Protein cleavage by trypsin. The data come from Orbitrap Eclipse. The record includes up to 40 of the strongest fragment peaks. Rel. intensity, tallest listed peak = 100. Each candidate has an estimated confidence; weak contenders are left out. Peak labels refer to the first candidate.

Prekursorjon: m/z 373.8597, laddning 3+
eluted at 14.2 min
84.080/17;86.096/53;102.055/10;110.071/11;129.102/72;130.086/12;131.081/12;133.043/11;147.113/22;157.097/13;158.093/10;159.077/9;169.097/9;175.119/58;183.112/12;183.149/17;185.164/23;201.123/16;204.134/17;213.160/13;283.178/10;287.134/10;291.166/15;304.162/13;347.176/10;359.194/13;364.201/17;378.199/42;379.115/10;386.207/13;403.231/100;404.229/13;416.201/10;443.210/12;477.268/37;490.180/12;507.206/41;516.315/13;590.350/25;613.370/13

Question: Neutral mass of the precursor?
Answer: That works out to 1118.557 Da: (m/z − 1.00728) × 3.

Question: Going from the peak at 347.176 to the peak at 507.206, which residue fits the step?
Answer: Subtraction gives 160.030, which matches the residue mass of cysteine (C) with carbamidomethylation (160.031).

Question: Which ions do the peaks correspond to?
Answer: 175.119 = y1 +R | 304.162 = y2 +E | 403.231 = y3 +V | 516.315 = y4 +I | 613.370 = y5 +P | 347.176 = b3 +KAM(ox) | 507.206 = b4 +C(cam) | 158.093 = y1-NH3 | 287.134 = y2-NH3 | 386.207 = y3-NH3 | 378.199 = y6-H2O²⁺ | 183.112 = b2-NH3 | 283.178 = b3-CH4SO | 443.210 = b4-CH4SO | 490.180 = b4-NH3 | 185.164 = int(IV-CO) | 213.160 = int(IV) | 84.080 = imm(K-NH3) | 86.096 = imm(L/I) | 102.055 = imm(E) | 133.043 = imm(C(cam))

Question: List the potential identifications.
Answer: KAM(ox)C(cam)PIVER
Reliability: secure, 99%
Next best: nothing close

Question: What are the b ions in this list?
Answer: b3 and b4.

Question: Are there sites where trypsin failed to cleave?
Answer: The missed-cleavage count is 1, with no cut after K1.